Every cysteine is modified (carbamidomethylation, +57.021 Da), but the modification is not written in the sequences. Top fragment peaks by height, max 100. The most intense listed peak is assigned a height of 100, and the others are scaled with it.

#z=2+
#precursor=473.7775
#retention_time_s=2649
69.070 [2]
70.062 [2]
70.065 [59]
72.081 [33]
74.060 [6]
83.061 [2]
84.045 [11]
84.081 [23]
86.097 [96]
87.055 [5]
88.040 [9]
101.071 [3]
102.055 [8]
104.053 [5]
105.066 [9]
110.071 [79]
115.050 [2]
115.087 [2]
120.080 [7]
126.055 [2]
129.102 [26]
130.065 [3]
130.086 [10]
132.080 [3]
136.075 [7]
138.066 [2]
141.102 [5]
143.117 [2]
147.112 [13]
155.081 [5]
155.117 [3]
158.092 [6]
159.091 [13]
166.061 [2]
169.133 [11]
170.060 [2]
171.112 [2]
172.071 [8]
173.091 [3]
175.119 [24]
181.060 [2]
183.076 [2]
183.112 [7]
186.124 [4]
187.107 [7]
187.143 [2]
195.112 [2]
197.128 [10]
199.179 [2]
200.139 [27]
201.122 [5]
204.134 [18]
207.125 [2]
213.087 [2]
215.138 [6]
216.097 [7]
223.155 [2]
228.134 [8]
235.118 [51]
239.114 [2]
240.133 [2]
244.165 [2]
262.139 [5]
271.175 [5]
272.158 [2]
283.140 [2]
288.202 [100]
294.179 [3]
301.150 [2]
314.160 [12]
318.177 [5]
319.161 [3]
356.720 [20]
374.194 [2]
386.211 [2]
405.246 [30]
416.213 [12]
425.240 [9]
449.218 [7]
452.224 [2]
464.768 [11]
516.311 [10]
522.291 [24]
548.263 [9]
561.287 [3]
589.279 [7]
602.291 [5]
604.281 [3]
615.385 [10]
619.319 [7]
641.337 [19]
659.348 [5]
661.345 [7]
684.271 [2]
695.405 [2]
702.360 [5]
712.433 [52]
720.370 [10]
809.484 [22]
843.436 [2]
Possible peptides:
* HPPVIDLR (confident, 99%)
Elemental formula: C43H71N13O11
Calculated monoisotopic mass: 945.5396 Da
Precursor error: +0.9 ppm
Matched intensity: 64%
Bond coverage: 6 of 7
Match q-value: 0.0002
Observed mass: 945.540 Da
Order taken from the database: I5-D6
Marked peaks: 70.065 imm P, 72.081 imm V, 86.097 imm L/I, 88.040 imm D, 110.071 imm H, 158.092 y1-NH3, 169.133 PV-CO internal, 175.119 y1, 195.112 PP internal, 197.128 PV internal, 207.125 a2, 235.118 b2, 271.175 y2-NH3, 288.202 y2, 294.179 PPV internal, 314.160 b3-H2O, 356.720 y6 2+, 405.246 y7 2+, 425.240 PVID internal, 464.768 p-H2O 2+, 516.311 y4, 522.291 PPVID internal, 615.385 y5, 641.337 b6-H2O, 659.348 b6, 695.405 y6-NH3, 712.433 y6, 809.484 y7

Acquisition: Source species: Mytilus edulis. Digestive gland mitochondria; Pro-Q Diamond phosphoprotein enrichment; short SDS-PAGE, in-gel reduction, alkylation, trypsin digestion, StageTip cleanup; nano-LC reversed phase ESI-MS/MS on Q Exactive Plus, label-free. Peptides were generated by digestion with trypsin.